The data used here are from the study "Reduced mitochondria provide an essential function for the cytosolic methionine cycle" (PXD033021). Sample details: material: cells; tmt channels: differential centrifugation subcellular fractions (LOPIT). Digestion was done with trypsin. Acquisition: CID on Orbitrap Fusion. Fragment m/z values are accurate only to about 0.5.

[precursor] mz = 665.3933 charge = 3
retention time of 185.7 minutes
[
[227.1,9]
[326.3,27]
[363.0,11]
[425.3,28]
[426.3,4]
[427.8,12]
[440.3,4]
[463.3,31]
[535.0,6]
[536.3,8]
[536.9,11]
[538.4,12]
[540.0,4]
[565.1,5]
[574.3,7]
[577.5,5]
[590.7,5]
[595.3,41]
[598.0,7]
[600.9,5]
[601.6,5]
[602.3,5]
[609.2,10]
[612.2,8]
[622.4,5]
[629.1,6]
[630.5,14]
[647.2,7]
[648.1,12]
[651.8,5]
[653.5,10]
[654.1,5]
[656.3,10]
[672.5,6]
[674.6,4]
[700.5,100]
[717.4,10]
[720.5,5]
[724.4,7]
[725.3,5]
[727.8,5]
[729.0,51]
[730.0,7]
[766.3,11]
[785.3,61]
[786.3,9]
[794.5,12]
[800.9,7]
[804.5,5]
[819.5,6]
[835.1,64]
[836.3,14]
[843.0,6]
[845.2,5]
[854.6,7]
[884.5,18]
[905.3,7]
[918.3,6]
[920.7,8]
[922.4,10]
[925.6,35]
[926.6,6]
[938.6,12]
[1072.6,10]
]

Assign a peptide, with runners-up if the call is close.
[TMT6plex]-IGVILEAFQQAGLVVAH
ID confidence: secure

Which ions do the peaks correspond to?
227.1 -> y2, 326.3 -> y3, 425.3 -> y4, 426.3 -> y4 iso1, 427.8 -> b6++, 463.3 -> b7++, 536.9 -> b8++, 538.4 -> y5, 595.3 -> y6, 600.9 -> b9++, 700.5 -> b11++, 729.0 -> b12++, 785.3 -> b13++, 794.5 -> y8, 835.1 -> b14++, 854.6 -> b6, 884.5 -> b15++, 922.4 -> y9, 925.6 -> b7, 926.6 -> b7 iso1, 1072.6 -> b8

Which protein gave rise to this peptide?
Nucleoside diphosphate kinase 7 (PAPYR_830, A0ABQ8UVA2), residues 111 to 127.

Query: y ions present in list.
y2, y3, y4, y5, y6, y8 and y9.